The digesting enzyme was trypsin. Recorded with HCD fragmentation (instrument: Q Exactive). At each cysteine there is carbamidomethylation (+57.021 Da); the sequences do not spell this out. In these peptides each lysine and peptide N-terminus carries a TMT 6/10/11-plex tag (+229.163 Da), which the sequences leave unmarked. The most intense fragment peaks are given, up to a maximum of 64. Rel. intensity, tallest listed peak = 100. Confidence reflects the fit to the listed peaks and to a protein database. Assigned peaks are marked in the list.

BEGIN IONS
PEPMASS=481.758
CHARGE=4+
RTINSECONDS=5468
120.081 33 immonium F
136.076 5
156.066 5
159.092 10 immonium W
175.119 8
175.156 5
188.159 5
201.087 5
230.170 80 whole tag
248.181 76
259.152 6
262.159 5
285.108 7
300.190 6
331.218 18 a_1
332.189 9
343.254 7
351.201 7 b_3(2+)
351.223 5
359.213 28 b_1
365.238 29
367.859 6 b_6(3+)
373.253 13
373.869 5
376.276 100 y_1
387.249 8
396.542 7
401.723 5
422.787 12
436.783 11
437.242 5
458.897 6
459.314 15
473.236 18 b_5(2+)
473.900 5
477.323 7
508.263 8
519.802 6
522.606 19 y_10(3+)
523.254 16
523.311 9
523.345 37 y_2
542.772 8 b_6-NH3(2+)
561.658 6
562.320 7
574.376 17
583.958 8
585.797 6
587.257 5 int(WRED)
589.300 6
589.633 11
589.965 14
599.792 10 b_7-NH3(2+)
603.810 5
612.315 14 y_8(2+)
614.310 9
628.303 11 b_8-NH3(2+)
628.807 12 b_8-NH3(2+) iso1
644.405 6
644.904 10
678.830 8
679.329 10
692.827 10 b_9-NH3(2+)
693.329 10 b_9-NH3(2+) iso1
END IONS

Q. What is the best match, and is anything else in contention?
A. EWREDRNGEFK
ID confidence: 0.99

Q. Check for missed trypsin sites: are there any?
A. 2, on the C-terminal side of R3 and R6.

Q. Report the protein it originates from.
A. Ubiquitin-conjugating enzyme E2 G1 (UBE2G1, P62253), residues 144 to 154.

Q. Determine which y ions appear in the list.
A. y1, y2, y8 and y10.

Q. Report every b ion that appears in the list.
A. b1, b3, b5 and b6.